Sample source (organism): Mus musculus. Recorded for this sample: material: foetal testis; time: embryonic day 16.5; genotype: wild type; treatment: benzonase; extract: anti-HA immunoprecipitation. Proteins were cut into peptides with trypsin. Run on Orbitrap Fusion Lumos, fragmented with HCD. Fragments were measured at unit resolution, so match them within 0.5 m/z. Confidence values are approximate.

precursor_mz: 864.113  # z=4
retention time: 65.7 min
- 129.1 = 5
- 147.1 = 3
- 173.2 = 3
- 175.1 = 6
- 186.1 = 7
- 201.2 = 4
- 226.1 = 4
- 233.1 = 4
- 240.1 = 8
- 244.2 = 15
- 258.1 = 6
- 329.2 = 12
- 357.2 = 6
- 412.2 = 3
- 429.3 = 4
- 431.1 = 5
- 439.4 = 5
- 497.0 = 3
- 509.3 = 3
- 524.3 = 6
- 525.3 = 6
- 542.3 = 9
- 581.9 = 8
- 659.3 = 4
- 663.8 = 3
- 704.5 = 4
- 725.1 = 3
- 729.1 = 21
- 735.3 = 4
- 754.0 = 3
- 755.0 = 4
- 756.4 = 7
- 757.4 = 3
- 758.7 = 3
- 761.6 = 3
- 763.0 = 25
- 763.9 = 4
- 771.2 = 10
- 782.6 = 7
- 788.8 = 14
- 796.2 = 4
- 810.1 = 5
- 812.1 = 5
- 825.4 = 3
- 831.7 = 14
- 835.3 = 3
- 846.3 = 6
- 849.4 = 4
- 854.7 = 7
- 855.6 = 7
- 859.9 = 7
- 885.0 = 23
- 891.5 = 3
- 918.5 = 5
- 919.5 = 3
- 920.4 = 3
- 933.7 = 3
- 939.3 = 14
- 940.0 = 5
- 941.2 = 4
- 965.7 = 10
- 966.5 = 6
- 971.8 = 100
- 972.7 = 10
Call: LSGVGQPYC(cam)EC(cam)NSGFTGDSC(cam)DREISC(cam)RGER (secure)
Formula: C136H213N45O53S4
Monoisotopic mass: 3452.4238 Da
Intensity explained: 54%
Cleavages seen: 10 of 29
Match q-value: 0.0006
Species: Mus musculus
Precursor neutral mass: 3452.423 Da
Peak annotations:
ion	m/z
y1	175.1
y9^2	581.9
y12^2	763.0
y21^3	831.7
y22^3	885.0
y23^3	939.3
y24^3	971.8
b2	201.2
b3	258.1
b4	357.2
b6	542.3
y5-18	659.3
y19-18^3	729.1
b3-18	240.1
b6-18	524.3
a2	173.2
a4	329.2
b18^2 or y24-18^3	965.7